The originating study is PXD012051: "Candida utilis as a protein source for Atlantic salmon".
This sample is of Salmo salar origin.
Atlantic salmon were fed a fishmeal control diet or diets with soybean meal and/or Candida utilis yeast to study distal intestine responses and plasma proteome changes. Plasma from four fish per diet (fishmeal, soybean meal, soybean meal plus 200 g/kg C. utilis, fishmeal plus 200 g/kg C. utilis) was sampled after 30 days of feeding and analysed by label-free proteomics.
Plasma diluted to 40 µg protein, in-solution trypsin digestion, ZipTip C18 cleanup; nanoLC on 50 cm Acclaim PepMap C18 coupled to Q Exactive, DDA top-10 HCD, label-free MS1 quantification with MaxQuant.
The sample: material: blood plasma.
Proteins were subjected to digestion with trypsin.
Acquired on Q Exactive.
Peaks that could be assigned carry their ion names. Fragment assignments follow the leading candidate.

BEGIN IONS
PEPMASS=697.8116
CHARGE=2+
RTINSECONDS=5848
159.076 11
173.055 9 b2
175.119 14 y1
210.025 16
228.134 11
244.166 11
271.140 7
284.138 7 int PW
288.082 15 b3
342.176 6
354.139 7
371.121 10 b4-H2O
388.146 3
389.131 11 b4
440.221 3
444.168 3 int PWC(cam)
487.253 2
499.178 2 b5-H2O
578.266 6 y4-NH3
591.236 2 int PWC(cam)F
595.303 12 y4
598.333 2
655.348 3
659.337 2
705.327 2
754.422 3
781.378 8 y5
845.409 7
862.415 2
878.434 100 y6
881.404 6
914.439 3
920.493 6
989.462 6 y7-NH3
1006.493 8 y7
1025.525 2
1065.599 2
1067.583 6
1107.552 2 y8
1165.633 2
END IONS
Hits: {"DGDTQPWC(cam)FIR": 0.99}
Mods: carbamidomethylation on C8
Formula: C61H87N17O19S
Calculated monoisotopic mass: 1393.6085 Da
Share of listed intensity explained: 63%
Bond coverage: 7 of 10
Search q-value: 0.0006
Protein match: trypsin (habp2, A0A1S3N3C0)
Neutral mass: 1393.609 Da
Cleavage: one end was not made by the enzyme